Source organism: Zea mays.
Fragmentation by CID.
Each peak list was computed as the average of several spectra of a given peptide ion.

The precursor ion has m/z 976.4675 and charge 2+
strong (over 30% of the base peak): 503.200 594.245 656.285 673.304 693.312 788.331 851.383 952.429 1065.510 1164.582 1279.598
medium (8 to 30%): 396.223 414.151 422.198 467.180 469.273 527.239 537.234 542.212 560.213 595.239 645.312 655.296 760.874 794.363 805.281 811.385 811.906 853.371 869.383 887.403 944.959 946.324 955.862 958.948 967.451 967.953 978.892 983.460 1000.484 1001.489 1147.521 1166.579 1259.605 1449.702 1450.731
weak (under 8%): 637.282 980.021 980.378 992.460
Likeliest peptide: ENSTAGIDVITGTVGDM(ox)QK
Certainty: 99%
Modifications: oxidation on M17 | Elemental formula: C79H134N22O33S | Calculated mass: 1950.9204 Da | Explained intensity: 77% | Bond coverage: 14 of 18
Peak annotations:
mz,ion
414.15,b4-H2O
422.20,y3
503.20,b5
537.23,y4
542.21,b6-H2O
560.21,b6
594.25,y5
595.24,y5 13C
645.31,a7
655.30,b7-H2O
656.29,b7-NH3
673.30,b7
693.31,y6
760.87,y15 2+
788.33,b8
794.36,y7
811.39,y16 2+
851.38,y8
869.38,b9-H2O
887.40,b9
952.43,y9
967.45,p-H2O 2+
967.95,p-NH3 2+
983.46,b10-NH3
1000.48,b10
1065.51,y10
1164.58,y11
1259.61,b13
1279.60,y12
1449.70,y14